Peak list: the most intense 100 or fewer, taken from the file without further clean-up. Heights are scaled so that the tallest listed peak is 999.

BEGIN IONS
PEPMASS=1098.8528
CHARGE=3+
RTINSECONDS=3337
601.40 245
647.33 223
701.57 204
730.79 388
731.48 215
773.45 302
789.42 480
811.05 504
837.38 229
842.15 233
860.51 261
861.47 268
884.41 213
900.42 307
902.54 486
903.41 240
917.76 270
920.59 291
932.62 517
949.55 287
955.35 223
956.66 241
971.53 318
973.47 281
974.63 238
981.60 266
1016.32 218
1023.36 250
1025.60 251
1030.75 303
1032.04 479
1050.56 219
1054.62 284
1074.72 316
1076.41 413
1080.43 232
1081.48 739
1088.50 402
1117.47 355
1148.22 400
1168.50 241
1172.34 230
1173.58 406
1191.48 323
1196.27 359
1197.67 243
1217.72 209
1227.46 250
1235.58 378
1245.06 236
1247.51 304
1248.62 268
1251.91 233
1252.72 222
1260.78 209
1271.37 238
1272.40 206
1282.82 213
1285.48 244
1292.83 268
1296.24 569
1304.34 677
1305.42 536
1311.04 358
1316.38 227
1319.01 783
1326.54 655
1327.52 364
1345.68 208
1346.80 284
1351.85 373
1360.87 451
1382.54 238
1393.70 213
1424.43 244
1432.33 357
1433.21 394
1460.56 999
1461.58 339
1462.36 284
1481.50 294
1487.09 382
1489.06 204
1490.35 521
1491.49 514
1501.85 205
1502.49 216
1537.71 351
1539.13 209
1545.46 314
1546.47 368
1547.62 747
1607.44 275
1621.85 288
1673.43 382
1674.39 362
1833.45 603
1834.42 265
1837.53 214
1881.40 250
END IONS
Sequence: SILTNISDVHQNMGYC(+57.02)PQFDAIDDLLTGR via the M+1 peak
Conf.: very low
Competing matches: SILTN(+0.98)ISDVHQNMGYC(+57.02)PQFDAIDDLLTGR (very low); SILTNISDVHQN(+0.98)MGYC(+57.02)PQFDAIDDLLTGR (very low); SILTNISDVHQ(+0.98)NMGYC(+57.02)PQFDAIDDLLTGR (very low)
Neutral mass: 3293.537 Da (M+1 peak)
Fragment ions (best match):
1460.56 y13
1547.62 y27²⁺
1326.54 y23²⁺
811.05 y14²⁺
902.54 y8
789.42 y7
1032.04 y27³⁺
1088.50 y10
1235.58 y11
1196.27 b21²⁺
1311.04 b23²⁺
1461.58 y13 M+1
1481.50 b26²⁺ or y26-H2O²⁺
973.47 y9
917.76 b16²⁺
1424.43 b25²⁺
903.41 y8 M+1
1080.43 b10
837.38 b15²⁺
955.35 y9-H2O
884.41 y8-H2O

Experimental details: Source species: Rattus norvegicus. The sample: strain: Brown Norway; material: retina. The protease used was trypsin. The mass spectrometer was LTQ Orbitrap Velos. Fragment tolerance: 0.5 m/z.